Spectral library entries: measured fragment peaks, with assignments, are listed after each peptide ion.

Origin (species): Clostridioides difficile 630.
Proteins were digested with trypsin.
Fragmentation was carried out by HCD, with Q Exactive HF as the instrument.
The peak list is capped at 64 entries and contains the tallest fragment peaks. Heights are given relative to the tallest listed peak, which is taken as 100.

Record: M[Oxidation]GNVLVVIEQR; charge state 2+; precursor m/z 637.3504
productMz:856.525 ab:100 ion:y7
productMz:743.441 ab:89 ion:y6
productMz:157.134 ab:80
productMz:185.129 ab:79
productMz:644.374 ab:64 ion:y5
productMz:205.065 ab:50 ion:b2
productMz:904.510 ab:50
productMz:319.108 ab:45 ion:b3
productMz:975.548 ab:45
productMz:955.601 ab:39 ion:y8
productMz:303.177 ab:38 ion:y2
productMz:298.213 ab:36
productMz:418.176 ab:30 ion:b4
productMz:545.305 ab:25 ion:y4
productMz:390.181 ab:21 ion:a4
productMz:817.472 ab:18
productMz:1069.637 ab:16 ion:y9
productMz:574.356 ab:15
productMz:486.236 ab:13
productMz:175.119 ab:13 ion:y1
productMz:730.448 ab:12
productMz:373.154 ab:12
productMz:432.220 ab:12 ion:y3
productMz:461.272 ab:11
productMz:255.108 ab:11 ion:b3-CH4SO
productMz:1088.632 ab:10
productMz:354.175 ab:10 ion:b4-CH4SO
productMz:141.066 ab:9 ion:b2-CH4SO
productMz:253.191 ab:9
productMz:531.257 ab:9 ion:b5
productMz:1126.650 ab:8 ion:y10
productMz:129.103 ab:5
productMz:204.080 ab:5
productMz:958.529 ab:5
productMz:1070.618 ab:5
productMz:1137.637 ab:4
productMz:286.151 ab:4 ion:y2-NH3
productMz:305.977 ab:4
productMz:147.113 ab:4
productMz:302.081 ab:4 ion:b3-NH3
productMz:957.536 ab:4
productMz:246.181 ab:4
productMz:291.112 ab:4 ion:a3
productMz:514.237 ab:4 ion:b5-NH3
productMz:467.264 ab:4 ion:b5-CH4SO
productMz:177.069 ab:4 ion:a2
productMz:213.159 ab:4 ion:int(VL)
productMz:347.231 ab:4
productMz:312.228 ab:4 ion:int(VLV)
productMz:886.502 ab:4
productMz:158.093 ab:3 ion:y1-NH3
productMz:199.180 ab:3
productMz:673.425 ab:3
productMz:566.331 ab:3 ion:b6-CH4SO
productMz:281.124 ab:3
productMz:341.184 ab:3
productMz:254.151 ab:3
productMz:419.186 ab:3
productMz:450.237 ab:3
productMz:329.180 ab:3
productMz:743.286 ab:3
productMz:1016.231 ab:3
productMz:1052.615 ab:3 ion:y9-NH3
productMz:422.244 ab:3
Assignment confidence: almost certain, 99%

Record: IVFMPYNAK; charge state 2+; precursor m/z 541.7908
productMz:136.076 ab:100 ion:imm. Y
productMz:592.310 ab:80 ion:y5
productMz:185.165 ab:75 ion:a2
productMz:823.469 ab:70
productMz:147.113 ab:48 ion:y1
productMz:143.082 ab:45
productMz:129.103 ab:40 ion:y1-H2O
productMz:260.197 ab:39
productMz:617.352 ab:38
productMz:213.160 ab:33 ion:b2
productMz:130.087 ab:31 ion:y1-NH3
productMz:116.071 ab:29
productMz:120.081 ab:28 ion:imm. F
productMz:730.436 ab:26
productMz:358.161 ab:25
productMz:870.417 ab:24 ion:y7
productMz:161.092 ab:23
productMz:893.501 ab:23
productMz:249.160 ab:22
productMz:173.128 ab:22
productMz:694.424 ab:22
productMz:795.467 ab:21
productMz:332.193 ab:19 ion:y3
productMz:375.164 ab:19 ion:int(PYN)
productMz:723.351 ab:18 ion:y6
productMz:581.342 ab:17
productMz:504.270 ab:16
productMz:334.139 ab:15
productMz:189.087 ab:15
productMz:936.567 ab:14
productMz:203.118 ab:13
productMz:277.155 ab:13
productMz:471.247 ab:12
productMz:251.122 ab:12
productMz:666.433 ab:11
productMz:305.980 ab:11
productMz:446.204 ab:11 ion:int(PYNA)
productMz:371.228 ab:11
productMz:908.558 ab:10
productMz:261.123 ab:10
productMz:171.077 ab:10
productMz:201.124 ab:9 ion:y2-NH3
productMz:191.085 ab:9
productMz:102.056 ab:8
productMz:237.124 ab:8
productMz:245.077 ab:8
productMz:175.119 ab:8
productMz:575.282 ab:8 ion:y5-NH3
productMz:360.229 ab:7 ion:b3
productMz:229.119 ab:7
productMz:468.256 ab:7
productMz:219.149 ab:7
productMz:736.425 ab:5
productMz:521.223 ab:4
productMz:495.253 ab:4 ion:y4
productMz:233.130 ab:4
productMz:389.240 ab:4
productMz:969.482 ab:4 ion:y8
productMz:199.180 ab:4
productMz:242.185 ab:4
productMz:315.168 ab:4 ion:y3-NH3
productMz:443.251 ab:4
productMz:806.441 ab:4
productMz:243.135 ab:3
Assignment confidence: almost certain, 99%